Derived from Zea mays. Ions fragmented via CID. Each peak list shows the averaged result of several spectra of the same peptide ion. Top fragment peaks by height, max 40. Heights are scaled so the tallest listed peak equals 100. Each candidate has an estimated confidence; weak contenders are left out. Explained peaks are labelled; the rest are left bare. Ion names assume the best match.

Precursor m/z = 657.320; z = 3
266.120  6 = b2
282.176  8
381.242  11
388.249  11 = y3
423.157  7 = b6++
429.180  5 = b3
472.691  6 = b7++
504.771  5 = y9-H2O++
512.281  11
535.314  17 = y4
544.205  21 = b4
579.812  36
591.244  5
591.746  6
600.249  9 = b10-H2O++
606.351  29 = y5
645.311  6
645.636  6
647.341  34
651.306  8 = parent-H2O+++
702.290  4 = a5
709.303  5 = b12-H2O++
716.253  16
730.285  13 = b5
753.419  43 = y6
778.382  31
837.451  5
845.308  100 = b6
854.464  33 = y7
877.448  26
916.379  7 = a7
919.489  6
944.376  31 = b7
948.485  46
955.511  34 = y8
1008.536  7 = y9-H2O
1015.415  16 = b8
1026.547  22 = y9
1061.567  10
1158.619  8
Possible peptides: {"HQYDWDVATTFAFLQK": 0.99}
Modified residues: none
Formula: C93H128N22O26
Calculated mass: 1968.9370 Da
Residues whose order the peaks leave open: H1-Q2, L14-K16